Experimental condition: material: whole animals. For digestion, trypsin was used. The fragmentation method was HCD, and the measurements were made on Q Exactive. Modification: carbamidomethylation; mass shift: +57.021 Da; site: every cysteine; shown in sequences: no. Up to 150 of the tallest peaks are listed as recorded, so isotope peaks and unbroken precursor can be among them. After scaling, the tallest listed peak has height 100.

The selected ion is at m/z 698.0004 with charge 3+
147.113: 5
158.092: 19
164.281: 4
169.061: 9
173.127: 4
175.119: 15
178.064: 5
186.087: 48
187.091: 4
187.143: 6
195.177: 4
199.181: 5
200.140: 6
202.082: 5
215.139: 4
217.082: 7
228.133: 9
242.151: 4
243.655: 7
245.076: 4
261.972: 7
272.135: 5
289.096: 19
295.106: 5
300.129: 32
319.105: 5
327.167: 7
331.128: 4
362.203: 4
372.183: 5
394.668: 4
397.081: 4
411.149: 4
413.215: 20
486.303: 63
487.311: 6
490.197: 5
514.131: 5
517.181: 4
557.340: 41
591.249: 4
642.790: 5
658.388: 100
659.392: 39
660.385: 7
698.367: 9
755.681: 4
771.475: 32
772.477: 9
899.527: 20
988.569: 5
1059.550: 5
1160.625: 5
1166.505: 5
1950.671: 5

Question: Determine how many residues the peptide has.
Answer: Its length is 20 residues.

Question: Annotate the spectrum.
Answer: [(175.119, "y1+"), (486.303, "y4+"), (243.655, "y4++"), (557.340, "y5+"), (658.388, "y6+"), (771.475, "y7+"), (899.527, "y8+"), (1059.550, "y9+"), (186.087, "b2+"), (300.129, "b3+"), (413.215, "b4+"), (169.061, "b2-NH3+"), (158.092, "a2+"), (272.135, "a3+"), (187.143, "internal LT-CO"), (200.140, "internal NI-CO"), (202.082, "internal GSG"), (215.139, "internal LT"), (228.133, "internal NI"), (242.151, "internal QL"), (289.096, "internal CQ"), (319.105, "internal GTC"), (187.091, "b2+ iso1"), (487.311, "y4+ iso1"), (659.392, "y6+ iso1"), (772.477, "y7+ iso1")]

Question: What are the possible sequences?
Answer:
- NANIGSGTCGTCQLTAPLTR	0.99

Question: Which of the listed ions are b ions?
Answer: b2, b3 and b4.

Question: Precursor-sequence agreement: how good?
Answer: Theoretical m/z = 698.0019, thus error = -2.1 ppm.

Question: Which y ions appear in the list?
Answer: y1, y4, y5, y6, y7, y8 and y9.

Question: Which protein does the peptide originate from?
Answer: Uncharacterized protein (TRIADDRAFT_55382, B3RUR3, Trichoplax adhaerens), residues 309 to 328.